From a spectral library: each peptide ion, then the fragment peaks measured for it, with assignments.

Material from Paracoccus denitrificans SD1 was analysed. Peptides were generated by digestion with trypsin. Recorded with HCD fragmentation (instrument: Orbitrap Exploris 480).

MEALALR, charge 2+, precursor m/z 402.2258
56.050  23
60.045  18
60.374  5
61.012  5
70.066  2
72.082  46
74.061  5
84.081  3
86.097  32 immonium L/I
87.056  4
97.363  5
102.055  5 immonium E
104.053  100 immonium M
117.066  1
129.102  5
130.086  3
145.061  4
147.113  10
155.081  1
155.117  1
157.133  6 AL-28 internal
158.092  3 y1-17
170.064  7
171.149  2
173.128  82
175.119  23 y1
185.129  3 AL internal
188.058  1
188.074  24
199.107  1
201.123  13
233.095  49 a2
236.666  1 y4^2
239.095  4
244.129  10
245.077  4
246.181  10
256.166  4 ALA internal
261.090  29 b2
271.176  5 y2-17
274.187  2
286.155  1
288.202  5 y2
295.103  3
296.160  1
332.127  10 b3
342.212  5 y3-17
358.161  9
358.711  1
359.236  13 y3
378.224  4
460.266  14
472.324  20 y4
474.290  4
543.362  88 y5
559.335  18
585.328  4
603.248  1
603.336  27
654.391  5 y6-18
655.381  2 y6-17
658.406  1
672.404  34 y6
716.416  2
Probability correct: 99%

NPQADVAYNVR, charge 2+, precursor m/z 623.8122
86.097  12
91.245  5
97.366  23
100.831  6
101.071  35 immonium Q
103.406  5
110.071  9
112.088  6 immonium R-17
115.087  10
136.076  5 immonium Y
147.112  6
158.092  8 y1-17
171.151  6
175.119  43 y1
184.109  8 a2
195.076  19 b2-17
198.124  10 PQ-28 internal
199.145  10
203.691  6
226.119  33 PQ internal
258.863  6
275.107  9
279.135  34
305.124  7
306.108  13
322.154  9 b3-18
323.136  30 b3-17
340.163  24 b3
346.179  45
383.785  6
388.230  8 y3
412.186  7
426.168  9
450.162  7
503.231  6
509.261  19 y9-18^2
551.297  25 y4
558.278  12 y10-17^2
565.801  9
566.788  46 y10^2
598.276  10
606.307  12
606.790  22
614.802  9 precursor-18^2
679.401  7
721.397  51 y6
785.828  6
836.430  51 y7
907.461  100 y8
1018.492  10 y9-17
1035.521  38 y9
1036.147  6
1092.350  7
1147.967  6
1204.934  6
Probability correct: 99%